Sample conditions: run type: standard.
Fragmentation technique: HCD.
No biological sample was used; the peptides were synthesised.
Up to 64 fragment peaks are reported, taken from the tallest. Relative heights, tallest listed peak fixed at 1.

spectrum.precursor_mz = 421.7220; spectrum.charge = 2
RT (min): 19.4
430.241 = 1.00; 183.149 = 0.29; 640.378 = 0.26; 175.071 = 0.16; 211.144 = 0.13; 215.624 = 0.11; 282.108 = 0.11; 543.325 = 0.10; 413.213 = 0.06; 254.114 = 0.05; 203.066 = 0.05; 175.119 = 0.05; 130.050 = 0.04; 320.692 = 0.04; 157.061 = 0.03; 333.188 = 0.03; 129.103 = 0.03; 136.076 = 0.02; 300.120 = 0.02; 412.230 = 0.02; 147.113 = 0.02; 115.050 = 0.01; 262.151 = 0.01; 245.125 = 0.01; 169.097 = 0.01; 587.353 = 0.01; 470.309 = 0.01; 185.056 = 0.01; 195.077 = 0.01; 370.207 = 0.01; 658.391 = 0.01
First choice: DSPLPASR (almost certain, 99%)
PTMs: none; Formula: C35H59N11O13; Calculated monoisotopic mass: 841.4294 Da; Error: +0.1 ppm
Matched peaks: 175.119 is y1 +R | 262.151 is y2 +S | 333.188 is y3 +A | 430.241 is y4 +P | 215.624 is y4++ | 543.325 is y5 +L | 640.378 is y6 +P | 320.692 is y6++ | 203.066 is b2 +DS | 300.120 is b3 +P | 245.125 is y2-NH3 | 412.230 is y4-H2O | 185.056 is b2-H2O | 282.108 is b3-H2O | 175.071 is a2 | 413.213 is parent-NH3++ | 169.097 is internal PA | 183.149 is internal PL-CO | 211.144 is internal PL